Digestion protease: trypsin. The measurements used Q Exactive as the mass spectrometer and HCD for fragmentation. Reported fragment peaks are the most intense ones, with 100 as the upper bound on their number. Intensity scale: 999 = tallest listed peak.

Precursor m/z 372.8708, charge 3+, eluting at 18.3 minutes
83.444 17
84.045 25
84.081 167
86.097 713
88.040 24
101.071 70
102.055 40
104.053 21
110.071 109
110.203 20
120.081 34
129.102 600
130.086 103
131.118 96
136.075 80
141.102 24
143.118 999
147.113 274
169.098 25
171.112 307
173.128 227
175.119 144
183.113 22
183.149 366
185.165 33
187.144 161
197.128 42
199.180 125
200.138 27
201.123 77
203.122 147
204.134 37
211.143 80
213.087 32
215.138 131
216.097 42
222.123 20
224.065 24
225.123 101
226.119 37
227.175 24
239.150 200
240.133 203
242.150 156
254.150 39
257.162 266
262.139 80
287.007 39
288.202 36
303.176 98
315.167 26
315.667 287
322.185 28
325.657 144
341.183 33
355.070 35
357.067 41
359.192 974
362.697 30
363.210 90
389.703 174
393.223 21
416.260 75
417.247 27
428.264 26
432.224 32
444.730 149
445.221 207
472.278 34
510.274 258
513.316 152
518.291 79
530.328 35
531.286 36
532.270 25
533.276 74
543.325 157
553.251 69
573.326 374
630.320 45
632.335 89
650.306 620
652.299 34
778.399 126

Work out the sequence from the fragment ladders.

Neutral precursor mass: 1115.591 Da, from m/z 372.8708 at charge 3+.

y ions in order from the C-terminus, measured from water plus a proton (19.018):
y1 175.119: +156.101 = R
y2 322.185: +147.066 = F
y3 393.223: +71.038 = A
y4 553.251: +160.028 = C(+57.02)
y5 650.306: +97.055 = P
y6 778.399: +128.093 = K
Last y ion to whole peptide (MH+): 338.20 = a gap, not read here

Result: {338.20}KPC[Carbamidomethyl]AFR, incomplete where a mass is shown.

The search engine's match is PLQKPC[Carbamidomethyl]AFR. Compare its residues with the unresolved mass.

Gap 338.20 -> PLQ (338.195)
The whole peptide comes to 1115.591 Da, against 1115.591 measured.

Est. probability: 99%
Assigned peaks: 86.097 is Imm-L/I | 650.306 is y5 | 183.149 is a2 | 510.274 is y8++ | 445.221 is y7-NH3++ | 389.703 is y6++ | 84.081 is Imm-K-NH3 | 175.119 is y1 | 325.657 is y5++ | 778.399 is y6 | 211.143 is b2 | 101.071 is Imm-Q | 553.251 is y4 | 120.081 is Imm-F | 362.697 is b6++ | 322.185 is y2 | 84.045 is Imm-Q-NH3 | 393.223 is y3